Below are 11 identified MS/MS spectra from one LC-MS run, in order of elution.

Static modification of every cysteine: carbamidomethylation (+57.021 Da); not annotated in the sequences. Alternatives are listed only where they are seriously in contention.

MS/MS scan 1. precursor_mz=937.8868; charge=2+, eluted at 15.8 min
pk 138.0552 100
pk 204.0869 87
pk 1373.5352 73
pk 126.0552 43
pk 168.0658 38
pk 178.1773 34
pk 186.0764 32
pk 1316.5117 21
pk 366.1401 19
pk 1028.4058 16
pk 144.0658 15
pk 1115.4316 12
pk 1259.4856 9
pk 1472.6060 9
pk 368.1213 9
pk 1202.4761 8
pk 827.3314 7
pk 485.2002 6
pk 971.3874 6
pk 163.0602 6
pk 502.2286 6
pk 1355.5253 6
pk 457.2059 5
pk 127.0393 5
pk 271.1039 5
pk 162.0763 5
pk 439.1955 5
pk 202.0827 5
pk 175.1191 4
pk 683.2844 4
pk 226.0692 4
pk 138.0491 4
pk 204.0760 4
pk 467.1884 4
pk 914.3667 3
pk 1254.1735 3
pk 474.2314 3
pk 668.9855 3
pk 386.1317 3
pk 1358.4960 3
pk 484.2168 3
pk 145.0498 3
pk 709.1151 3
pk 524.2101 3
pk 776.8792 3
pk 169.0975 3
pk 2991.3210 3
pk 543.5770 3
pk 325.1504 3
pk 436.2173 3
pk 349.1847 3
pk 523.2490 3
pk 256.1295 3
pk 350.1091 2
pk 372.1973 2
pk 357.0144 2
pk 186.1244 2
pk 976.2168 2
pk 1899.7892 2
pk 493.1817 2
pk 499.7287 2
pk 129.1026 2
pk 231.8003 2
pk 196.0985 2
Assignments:
  175.1191 y(1)
  202.0827 b(3)
  271.1039 b(4)-H2O
  349.1847 y(3)
  386.1317 b(5)-NH3
  436.2173 y(4)
  474.2314 a(6)
  484.2168 b(6)-H2O
  485.2002 b(6)-NH3
  502.2286 b(6)
  523.2490 y(5)
  683.2844 y(6)
  827.3314 y(8)
  914.3667 y(9)
  971.3874 y(10)
  1028.4058 y(11)
  1115.4316 y(12)
  1202.4761 y(13)
  1259.4856 y(14)
  1316.5117 y(15)
  1355.5253 y(16)-H2O
  1373.5352 y(16)
  1472.6060 y(17)
Interpretation: GGSSNVGGGSSGGSGSCSSSSR (prob. 99%)
Error: +7.1 ppm
Share of listed intensity explained: 31%
Cleavages seen: 16 of 21
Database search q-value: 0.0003
Order not fixed by the main ion series: G1-S3, S4-N5, G15-S16

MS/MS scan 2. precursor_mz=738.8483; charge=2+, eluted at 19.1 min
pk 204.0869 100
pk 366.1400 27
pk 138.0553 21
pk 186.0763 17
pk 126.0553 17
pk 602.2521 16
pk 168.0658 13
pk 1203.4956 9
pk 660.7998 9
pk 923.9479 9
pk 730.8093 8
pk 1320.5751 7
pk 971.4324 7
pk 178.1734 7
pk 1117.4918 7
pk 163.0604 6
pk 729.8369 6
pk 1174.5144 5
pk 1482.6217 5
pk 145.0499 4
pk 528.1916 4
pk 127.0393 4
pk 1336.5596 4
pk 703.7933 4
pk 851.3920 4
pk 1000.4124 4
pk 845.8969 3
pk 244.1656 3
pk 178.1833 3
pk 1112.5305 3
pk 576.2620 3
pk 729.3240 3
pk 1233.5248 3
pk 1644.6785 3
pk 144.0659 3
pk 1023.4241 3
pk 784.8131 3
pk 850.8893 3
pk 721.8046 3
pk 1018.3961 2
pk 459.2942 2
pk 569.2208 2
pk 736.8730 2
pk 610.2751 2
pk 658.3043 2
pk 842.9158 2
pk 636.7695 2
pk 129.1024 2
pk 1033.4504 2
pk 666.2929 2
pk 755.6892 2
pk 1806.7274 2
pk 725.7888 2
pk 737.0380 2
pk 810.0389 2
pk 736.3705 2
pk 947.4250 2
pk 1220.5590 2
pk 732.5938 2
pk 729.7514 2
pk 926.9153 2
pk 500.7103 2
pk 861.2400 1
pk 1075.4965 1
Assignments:
  129.1024 a(2)
  244.1656 y(2)
  459.2942 y(4)
  610.2751 y(11)++
  660.7998 y(12)++
  729.8369 parent-H2O++
  947.4250 y(8)
  1018.3961 b(10)
  1075.4965 y(9)
  1233.5248 b(12)
Interpretation: GVTGSQDEEDSKPK (prob. 85%)
Error: +5.5 ppm
Share of listed intensity explained: 8%
Cleavages seen: 6 of 13
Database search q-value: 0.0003
Order not fixed by the main ion series: G1-V2, G4-S5, D7-D10, S11-K12, P13-K14

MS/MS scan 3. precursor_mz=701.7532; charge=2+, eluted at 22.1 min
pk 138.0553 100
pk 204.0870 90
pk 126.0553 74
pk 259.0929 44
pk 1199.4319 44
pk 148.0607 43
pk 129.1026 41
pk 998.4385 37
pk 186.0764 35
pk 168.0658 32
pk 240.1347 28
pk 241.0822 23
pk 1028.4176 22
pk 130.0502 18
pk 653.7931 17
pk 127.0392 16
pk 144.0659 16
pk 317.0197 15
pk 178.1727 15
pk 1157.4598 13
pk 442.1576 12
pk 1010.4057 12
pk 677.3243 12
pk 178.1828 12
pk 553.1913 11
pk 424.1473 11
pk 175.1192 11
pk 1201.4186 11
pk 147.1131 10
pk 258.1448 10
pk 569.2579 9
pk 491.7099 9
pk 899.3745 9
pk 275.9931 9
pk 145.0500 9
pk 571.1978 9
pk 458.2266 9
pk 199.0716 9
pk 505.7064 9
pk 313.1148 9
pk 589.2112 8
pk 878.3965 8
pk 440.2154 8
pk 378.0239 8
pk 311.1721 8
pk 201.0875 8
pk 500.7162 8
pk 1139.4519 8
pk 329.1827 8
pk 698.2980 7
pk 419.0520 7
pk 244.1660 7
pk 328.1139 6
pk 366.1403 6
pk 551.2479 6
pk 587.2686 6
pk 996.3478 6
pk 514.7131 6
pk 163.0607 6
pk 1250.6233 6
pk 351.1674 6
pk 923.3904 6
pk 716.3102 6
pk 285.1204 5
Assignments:
  130.0502 y(1)-H2O
  148.0607 y(1)
  240.1347 b(2)-H2O
  258.1448 b(2)
  259.0929 y(2)-H2O
  311.1721 b(3)-H2O
  329.1827 b(3)
  440.2154 b(4)-H2O
  458.2266 b(4)
  514.7131 b(10)-H3PO4++
  569.2579 b(5)-H2O
  587.2686 b(5)
  589.2112 y(6)-H3PO4
  698.2980 b(6)-H2O
  716.3102 b(6)
  899.3745 b(9)-H3PO4
  1028.4176 b(10)-H3PO4
  1157.4598 b(11)-H3PO4
Interpretation: EKAEEEGGS[+79.9663]EEE (prob. 99%)
Error: +7.0 ppm
Share of listed intensity explained: 24%
Cleavages seen: 6 of 11
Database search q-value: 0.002
Order not fixed by the main ion series: E1-K2, G7-E11

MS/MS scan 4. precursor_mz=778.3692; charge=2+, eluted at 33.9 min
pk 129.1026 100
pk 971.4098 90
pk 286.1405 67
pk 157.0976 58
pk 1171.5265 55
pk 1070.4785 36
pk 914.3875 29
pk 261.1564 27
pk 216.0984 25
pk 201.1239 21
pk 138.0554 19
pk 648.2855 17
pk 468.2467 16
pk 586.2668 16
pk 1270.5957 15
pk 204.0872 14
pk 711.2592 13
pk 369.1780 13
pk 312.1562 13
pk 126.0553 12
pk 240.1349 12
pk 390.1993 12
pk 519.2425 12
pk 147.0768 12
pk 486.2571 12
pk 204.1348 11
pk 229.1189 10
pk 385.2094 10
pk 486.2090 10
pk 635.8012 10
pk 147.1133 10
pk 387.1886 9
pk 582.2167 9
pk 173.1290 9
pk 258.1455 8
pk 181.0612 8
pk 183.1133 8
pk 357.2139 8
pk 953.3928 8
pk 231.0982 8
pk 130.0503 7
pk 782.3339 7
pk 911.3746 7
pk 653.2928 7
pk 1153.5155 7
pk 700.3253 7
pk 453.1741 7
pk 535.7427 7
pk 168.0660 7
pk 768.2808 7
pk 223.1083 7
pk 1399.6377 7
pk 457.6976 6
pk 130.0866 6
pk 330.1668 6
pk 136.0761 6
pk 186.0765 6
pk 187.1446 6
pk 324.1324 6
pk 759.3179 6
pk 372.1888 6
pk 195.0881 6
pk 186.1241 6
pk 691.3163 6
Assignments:
  129.1026 a(2)
  130.0866 y(1)-NH3
  147.1133 y(1)
  157.0976 b(2)
  173.1290 internal-VT-CO
  183.1133 internal-VT-H2O
  186.1241 y(2)-H2O
  195.0881 internal-GH
  201.1239 internal-VT
  204.1348 y(2)
  229.1189 internal-VE
  258.1455 a(3)
  261.1564 y(3)
  286.1405 b(3)
  312.1562 internal-EVT-H2O
  324.1324 internal-GHE
  330.1668 internal-EVT
  357.2139 a(4)
  372.1888 y(4)-H2O
  385.2094 b(4)
  390.1993 y(4)
  453.1741 internal-GHEQ[+0.9840]
  457.6976 y(8)++
  468.2467 b(5)-H2O
  486.2090 y(9)++
  486.2571 b(5)
  519.2425 y(5)
  535.7427 y(10)++
  586.2668 y(11)++
  635.8012 y(12)++
  648.2855 y(6)
  691.3163 y(13)-H2O++
  700.3253 y(13)++
  759.3179 y(7)-H2O
  914.3875 y(8)
  953.3928 y(9)-H2O
  971.4098 y(9)
  1070.4785 y(10)
  1153.5155 y(11)-H2O
  1171.5265 y(11)
  1270.5957 y(12)
  1399.6377 y(13)
Interpretation: GVEVTVGHEQ[+0.9840]EEGGK (prob. 99%)
Error: +4.9 ppm
Share of listed intensity explained: 78%
Cleavages seen: 12 of 14
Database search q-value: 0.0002
Order not fixed by the main ion series: G1-V2, H8-E9

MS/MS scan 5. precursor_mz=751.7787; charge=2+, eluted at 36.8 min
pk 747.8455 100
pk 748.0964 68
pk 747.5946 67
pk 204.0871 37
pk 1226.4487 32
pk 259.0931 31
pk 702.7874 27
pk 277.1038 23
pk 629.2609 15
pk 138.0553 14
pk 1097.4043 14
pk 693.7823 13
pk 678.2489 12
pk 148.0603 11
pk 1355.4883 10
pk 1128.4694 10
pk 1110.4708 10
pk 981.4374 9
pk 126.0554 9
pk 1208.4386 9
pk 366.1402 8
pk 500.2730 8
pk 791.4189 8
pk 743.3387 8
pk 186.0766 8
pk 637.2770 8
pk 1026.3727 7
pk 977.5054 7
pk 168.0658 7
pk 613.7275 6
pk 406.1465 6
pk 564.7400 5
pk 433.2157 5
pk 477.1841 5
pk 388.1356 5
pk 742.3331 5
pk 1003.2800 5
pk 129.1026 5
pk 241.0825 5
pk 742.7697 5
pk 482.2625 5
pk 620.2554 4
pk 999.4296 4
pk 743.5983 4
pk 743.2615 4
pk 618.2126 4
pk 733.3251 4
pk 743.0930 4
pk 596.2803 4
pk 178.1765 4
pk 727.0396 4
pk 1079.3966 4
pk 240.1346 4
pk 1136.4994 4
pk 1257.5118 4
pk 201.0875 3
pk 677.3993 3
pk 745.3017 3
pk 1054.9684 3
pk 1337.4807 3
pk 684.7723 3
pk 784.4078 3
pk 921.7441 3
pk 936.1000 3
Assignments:
  148.0603 y(1)
  240.1346 b(2)-H2O
  259.0931 y(2)-H2O
  277.1038 y(2)
  388.1356 y(3)-H2O
  406.1465 y(3)
  477.1841 y(4)
  482.2625 b(4)-H2O
  500.2730 b(4)
  564.7400 b(10)-H3PO4++
  613.7275 b(10)++
  629.2609 b(11)-H3PO4++
  678.2489 b(11)++
  702.7874 parent-H3PO4++
  742.7697 parent-H2O++
  743.2615 parent-NH3++
  999.4296 b(9)-H3PO4
  1003.2800 y(8)
  1026.3727 b(8)
  1079.3966 b(9)-H2O
  1097.4043 b(9)
  1128.4694 b(10)-H3PO4
  1208.4386 b(10)-H2O
  1226.4487 b(10)
  1257.5118 b(11)-H3PO4
  1337.4807 b(11)-H2O
  1355.4883 b(11)
Interpretation: EKEIS[+79.9663]DDEAEEE (prob. 90%)
Error: +5.5 ppm
Share of listed intensity explained: 37%
Cleavages seen: 5 of 11
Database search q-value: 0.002
Order not fixed by the main ion series: E1-I4, S5-E8

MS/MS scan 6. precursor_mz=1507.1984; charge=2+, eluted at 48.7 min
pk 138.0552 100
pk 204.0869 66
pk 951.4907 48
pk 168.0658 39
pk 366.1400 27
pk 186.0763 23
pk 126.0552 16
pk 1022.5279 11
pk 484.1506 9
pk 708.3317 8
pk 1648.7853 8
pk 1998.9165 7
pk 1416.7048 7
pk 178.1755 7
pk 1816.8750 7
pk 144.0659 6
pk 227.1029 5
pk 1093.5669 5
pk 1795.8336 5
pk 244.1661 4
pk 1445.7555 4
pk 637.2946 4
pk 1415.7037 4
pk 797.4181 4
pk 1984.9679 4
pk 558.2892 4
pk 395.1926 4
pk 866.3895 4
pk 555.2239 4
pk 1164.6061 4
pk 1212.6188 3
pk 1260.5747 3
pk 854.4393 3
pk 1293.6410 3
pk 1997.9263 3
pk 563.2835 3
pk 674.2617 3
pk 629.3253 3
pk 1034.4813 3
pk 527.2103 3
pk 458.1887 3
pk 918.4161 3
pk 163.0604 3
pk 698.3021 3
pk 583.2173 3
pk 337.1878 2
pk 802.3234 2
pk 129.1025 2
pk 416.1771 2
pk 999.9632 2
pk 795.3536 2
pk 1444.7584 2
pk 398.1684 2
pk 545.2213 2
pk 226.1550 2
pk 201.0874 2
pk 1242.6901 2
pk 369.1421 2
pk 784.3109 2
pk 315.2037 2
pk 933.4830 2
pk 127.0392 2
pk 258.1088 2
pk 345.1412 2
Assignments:
  129.1025 y(1)-H2O
  226.1550 y(2)-H2O
  244.1661 y(2)
  258.1088 internal-EGA
  315.2037 y(3)
  337.1878 internal-PAPA
  345.1412 b(4)
  395.1926 internal-PEPA
  398.1684 b(5)-H2O
  416.1771 b(5)
  458.1887 internal-AEEQ
  527.2103 b(6)-H2O
  545.2213 b(6)
  558.2892 y(6)
  563.2835 internal-PEPAPA
  629.3253 y(7)
  674.2617 b(7)
  784.3109 b(8)-H2O
  797.4181 y(9)
  802.3234 b(8)
  854.4393 y(10)
  933.4830 y(11)-H2O
  951.4907 y(11)
  1022.5279 y(12)
  1093.5669 y(13)
  1164.6061 y(14)
  1293.6410 y(15)
  1648.7853 y(18)
  1816.8750 y(20)
  1984.9679 y(22)
Interpretation: SEGAAEEQPEPAPAPEQ[+0.9840]EAAAPGPAAGGEAPK as its M+1 isotope (prob. 90%)
Share of listed intensity explained: 28%
Cleavages seen: 19 of 31
Order not fixed by the main ion series: S1-A4, P9-E10, P11-A12, P13-A14, P15-Q17, P24-A25, G27-E29, P31-K32

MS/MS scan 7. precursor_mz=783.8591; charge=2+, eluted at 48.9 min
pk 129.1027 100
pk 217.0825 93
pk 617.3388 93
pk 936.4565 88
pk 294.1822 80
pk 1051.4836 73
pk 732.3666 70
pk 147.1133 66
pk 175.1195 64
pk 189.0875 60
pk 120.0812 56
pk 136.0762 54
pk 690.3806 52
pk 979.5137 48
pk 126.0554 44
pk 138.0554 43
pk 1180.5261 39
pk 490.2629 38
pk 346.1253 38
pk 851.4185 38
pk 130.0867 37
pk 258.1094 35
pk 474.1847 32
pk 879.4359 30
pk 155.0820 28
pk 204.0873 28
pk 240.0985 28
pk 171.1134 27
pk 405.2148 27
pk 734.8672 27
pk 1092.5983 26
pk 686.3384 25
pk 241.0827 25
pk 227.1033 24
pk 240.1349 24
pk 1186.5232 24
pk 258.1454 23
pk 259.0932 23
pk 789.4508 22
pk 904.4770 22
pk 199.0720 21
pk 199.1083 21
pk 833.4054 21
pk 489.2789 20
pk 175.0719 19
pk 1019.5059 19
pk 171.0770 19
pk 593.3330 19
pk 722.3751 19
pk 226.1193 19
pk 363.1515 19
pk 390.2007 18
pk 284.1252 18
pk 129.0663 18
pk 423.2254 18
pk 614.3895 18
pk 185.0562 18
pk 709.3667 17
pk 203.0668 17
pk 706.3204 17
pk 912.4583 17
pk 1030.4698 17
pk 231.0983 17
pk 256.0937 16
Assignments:
  120.0812 imm F
  171.1134 b(2)
  175.1195 y(1)
  240.1349 b(3)-H2O
  258.1454 b(3)
  346.1253 internal-SEE
  489.2789 y(5)
  617.3388 y(7)
  732.3666 y(8)
  879.4359 y(9)
  936.4565 y(10)
  1051.4836 y(11)
  1180.5261 y(12)
Interpretation: LGSEEDGFDGATAAAR (prob. 99%)
Error: +5.0 ppm
Share of listed intensity explained: 29%
Cleavages seen: 10 of 15
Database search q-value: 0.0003
Order not fixed by the main ion series: L1-G2, G10-A11, T12-A15

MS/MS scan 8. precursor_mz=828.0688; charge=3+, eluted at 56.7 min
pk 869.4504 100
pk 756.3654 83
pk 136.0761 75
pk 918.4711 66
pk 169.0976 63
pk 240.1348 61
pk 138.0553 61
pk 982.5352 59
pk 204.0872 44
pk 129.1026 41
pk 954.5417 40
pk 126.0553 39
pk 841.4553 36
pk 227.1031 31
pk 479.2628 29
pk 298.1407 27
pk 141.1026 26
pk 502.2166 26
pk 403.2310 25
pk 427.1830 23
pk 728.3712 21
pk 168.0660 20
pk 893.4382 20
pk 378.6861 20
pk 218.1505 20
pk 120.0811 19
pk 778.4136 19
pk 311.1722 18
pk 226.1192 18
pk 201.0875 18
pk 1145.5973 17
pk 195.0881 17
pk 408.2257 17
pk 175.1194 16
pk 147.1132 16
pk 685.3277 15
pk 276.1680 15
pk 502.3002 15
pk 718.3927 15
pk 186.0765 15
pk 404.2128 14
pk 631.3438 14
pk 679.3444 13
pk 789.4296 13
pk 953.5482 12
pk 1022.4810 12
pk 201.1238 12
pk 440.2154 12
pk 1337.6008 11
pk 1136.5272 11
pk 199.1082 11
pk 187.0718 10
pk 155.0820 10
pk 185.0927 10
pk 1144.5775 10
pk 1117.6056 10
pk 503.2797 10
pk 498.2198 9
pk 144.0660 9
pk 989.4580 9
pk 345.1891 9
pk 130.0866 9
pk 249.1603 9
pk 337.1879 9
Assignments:
  120.0811 imm F
  129.1026 y(1)-H2O
  130.0866 y(1)-NH3
  136.0761 imm Y
  147.1132 y(1)
  201.1238 y(2)-NH3
  218.1505 y(2)
  345.1891 b(3)
  378.6861 b(7)++
  403.2310 y(4)
  502.3002 y(5)
  631.3438 y(6)
  685.3277 b(6)
  728.3712 a(7)
  756.3654 b(7)
  778.4136 y(7)
  841.4553 a(8)
  869.4504 b(8)
  893.4382 y(8)
  954.5417 a(9)
  982.5352 b(9)
  1022.4810 y(9)
  1117.6056 a(10)
  1136.5272 y(10)
  1145.5973 b(10)
  1337.6008 y(12)
Interpretation: TSRPENAIIYSNNEDFQ[+0.9840]VGQAK (prob. 85%) or TSRPENAIIYSNNEDFQVGQ[+0.9840]AK (prob. 10%)
Error: +3.0 ppm
Share of listed intensity explained: 47%
Cleavages seen: 15 of 21
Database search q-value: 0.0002
Order not fixed by the main ion series: T1-R3, P4-N6, S11-N12, G19-Q20

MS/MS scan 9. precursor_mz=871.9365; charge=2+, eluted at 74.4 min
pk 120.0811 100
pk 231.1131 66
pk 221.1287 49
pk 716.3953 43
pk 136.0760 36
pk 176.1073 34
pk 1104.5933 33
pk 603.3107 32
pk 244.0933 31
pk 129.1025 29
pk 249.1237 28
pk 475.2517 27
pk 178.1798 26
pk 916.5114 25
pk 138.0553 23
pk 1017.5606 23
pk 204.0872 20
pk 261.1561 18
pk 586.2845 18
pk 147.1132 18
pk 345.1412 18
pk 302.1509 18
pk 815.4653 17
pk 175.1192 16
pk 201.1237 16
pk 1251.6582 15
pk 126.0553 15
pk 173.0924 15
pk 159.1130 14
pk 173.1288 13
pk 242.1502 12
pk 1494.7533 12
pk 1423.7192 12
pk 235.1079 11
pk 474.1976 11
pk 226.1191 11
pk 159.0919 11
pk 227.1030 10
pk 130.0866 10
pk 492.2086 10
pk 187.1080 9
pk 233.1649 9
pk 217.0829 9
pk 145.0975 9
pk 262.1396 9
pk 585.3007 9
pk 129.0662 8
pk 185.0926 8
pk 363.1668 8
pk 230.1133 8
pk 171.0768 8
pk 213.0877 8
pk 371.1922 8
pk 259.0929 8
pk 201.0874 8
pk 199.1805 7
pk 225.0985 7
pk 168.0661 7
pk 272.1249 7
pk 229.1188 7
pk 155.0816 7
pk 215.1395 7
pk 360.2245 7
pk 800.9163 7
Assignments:
  120.0811 imm F
  129.0662 internal-AG
  129.1025 y(1)-H2O
  130.0866 y(1)-NH3
  145.0975 internal-TA-CO
  147.1132 y(1)
  155.0816 internal-TA-H2O
  173.0924 internal-TA
  173.1288 internal-TV-CO
  201.1237 internal-TV
  221.1287 a(2)
  230.1133 internal-TAG
  231.1131 b(2)-H2O
  235.1079 internal-FS
  242.1502 internal-IQ
  244.0933 internal-QN[+0.9840]
  249.1237 b(2)
  261.1561 y(2)
  302.1509 b(3)-H2O
  345.1412 internal-TAGD
  360.2245 y(3)
  474.1976 b(5)-H2O
  475.2517 y(4)
  492.2086 b(5)
  586.2845 y(5)-NH3
  603.3107 y(5)
  716.3953 y(6)
  815.4653 y(7)
  916.5114 y(8)
  1017.5606 y(9)
  1104.5933 y(10)
  1251.6582 y(11)
  1423.7192 y(13)
  1494.7533 y(14)
Interpretation: FTAGDFSTTVIQN[+0.9840]VNK (prob. 90%) or FTAGDFSTTVIQNVN[+0.9840]K (prob. 5%)
Error: +3.5 ppm
Share of listed intensity explained: 68%
Cleavages seen: 13 of 15
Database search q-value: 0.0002
Order not fixed by the main ion series: F1-T2, G4-D5

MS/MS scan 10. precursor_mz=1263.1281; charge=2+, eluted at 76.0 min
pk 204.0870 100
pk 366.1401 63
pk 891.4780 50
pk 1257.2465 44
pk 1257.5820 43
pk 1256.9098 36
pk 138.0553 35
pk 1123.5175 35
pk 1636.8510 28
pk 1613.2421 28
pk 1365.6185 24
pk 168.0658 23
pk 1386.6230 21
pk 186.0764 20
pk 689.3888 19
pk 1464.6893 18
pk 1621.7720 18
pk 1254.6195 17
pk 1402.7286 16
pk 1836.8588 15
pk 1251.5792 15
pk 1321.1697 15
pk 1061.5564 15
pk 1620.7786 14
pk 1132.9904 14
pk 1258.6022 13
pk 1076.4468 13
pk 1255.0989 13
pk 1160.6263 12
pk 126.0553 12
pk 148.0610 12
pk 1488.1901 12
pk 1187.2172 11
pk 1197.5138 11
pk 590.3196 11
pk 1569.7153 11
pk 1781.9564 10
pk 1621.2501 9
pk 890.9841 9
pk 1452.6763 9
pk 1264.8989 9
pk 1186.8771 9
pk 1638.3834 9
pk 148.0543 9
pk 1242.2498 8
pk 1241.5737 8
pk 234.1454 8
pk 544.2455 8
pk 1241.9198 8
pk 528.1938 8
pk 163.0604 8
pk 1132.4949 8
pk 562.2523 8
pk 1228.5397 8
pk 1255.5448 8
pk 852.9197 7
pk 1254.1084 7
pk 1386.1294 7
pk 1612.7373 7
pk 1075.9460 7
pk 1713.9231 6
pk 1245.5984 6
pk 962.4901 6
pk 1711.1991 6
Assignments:
  234.1454 y(2)
  590.3196 b(5)
  689.3888 b(6)
  962.4901 b(9)
  1061.5564 b(10)
  1123.5175 y(9)
  1160.6263 b(11)
  1251.5792 y(10)
  1254.1084 parent-H2O++
  1254.6195 parent-NH3++
  1365.6185 y(11)
  1402.7286 b(13)
  1464.6893 y(12)
  1620.7786 y(14)
  1621.7720 y(14) isotope
  1836.8588 y(16)
Interpretation: YAELLVSQ[+0.9840]GVVNQPEYEEEISK (prob. 85%)
Error: +7.7 ppm
Share of listed intensity explained: 23%
Cleavages seen: 9 of 21
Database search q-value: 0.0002
Order not fixed by the main ion series: Y1-L5, S7-Q8, P14-I20, S21-K22

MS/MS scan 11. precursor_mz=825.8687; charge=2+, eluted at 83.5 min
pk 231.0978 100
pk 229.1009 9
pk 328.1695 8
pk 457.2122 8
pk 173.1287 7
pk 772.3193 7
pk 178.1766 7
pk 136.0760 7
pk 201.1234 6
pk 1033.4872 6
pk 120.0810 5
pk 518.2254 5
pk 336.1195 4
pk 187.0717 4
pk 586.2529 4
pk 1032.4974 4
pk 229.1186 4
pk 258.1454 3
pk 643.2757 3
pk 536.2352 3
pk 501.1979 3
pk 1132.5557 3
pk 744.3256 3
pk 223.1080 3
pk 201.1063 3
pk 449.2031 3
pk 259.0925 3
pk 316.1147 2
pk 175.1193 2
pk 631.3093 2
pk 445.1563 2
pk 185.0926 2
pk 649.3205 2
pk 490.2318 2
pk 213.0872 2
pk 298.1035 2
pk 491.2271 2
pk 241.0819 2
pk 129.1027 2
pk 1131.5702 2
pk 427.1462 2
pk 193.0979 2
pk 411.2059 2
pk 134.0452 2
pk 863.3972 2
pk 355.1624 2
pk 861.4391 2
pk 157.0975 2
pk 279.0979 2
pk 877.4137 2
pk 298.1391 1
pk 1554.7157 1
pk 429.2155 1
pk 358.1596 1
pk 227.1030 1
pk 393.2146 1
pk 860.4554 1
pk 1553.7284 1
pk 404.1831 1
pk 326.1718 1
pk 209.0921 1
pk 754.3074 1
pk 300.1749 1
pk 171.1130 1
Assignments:
  134.0452 y(1)
  136.0760 imm Y
  171.1130 internal-LG
  173.1287 a(2)
  187.0717 internal-EG
  201.1063 internal-PM-CO
  201.1234 b(2)
  209.0921 internal-EP-H2O
  213.0872 y(2)-H2O
  227.1030 internal-EP
  229.1009 internal-PM
  229.1186 internal-DL
  231.0978 y(2)
  241.0819 internal-EE-H2O
  258.1454 b(3)
  259.0925 internal-EE
  279.0979 internal-YD
  298.1035 internal-EEG-H2O
  316.1147 internal-EEG
  326.1718 internal-DLP
  328.1695 internal-PMV
  336.1195 internal-GYD
  358.1596 internal-VEE
  445.1563 internal-EEGE
  449.2031 internal-LGYD
  457.2122 internal-DLPM
  518.2254 b(5)-H2O
  536.2352 b(5)
  586.2529 internal-PMVEE
  631.3093 b(6)-H2O
  643.2757 internal-PMVEEG
  649.3205 b(6)
  877.4137 b(8)
Interpretation: SLGYDLPMVEEGEPD (prob. 99%)
Error: +5.9 ppm
Share of listed intensity explained: 73%
Cleavages seen: 7 of 14
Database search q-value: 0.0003
Order not fixed by the main ion series: S1-L2, Y4-D5, P7-M8, V9-E13

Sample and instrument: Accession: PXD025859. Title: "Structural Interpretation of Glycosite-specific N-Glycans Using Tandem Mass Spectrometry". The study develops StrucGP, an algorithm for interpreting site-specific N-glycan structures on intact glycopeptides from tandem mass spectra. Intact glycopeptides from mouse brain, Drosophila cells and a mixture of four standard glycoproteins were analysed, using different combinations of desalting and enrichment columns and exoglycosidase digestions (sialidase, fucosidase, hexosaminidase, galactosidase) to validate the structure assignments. Sample conditions: organism: Mus musculus; material: brain; treatment: sialidase. Enzyme used for proteolysis: trypsin. Instrument used: Orbitrap Fusion Lumos. Fragmentation used: HCD.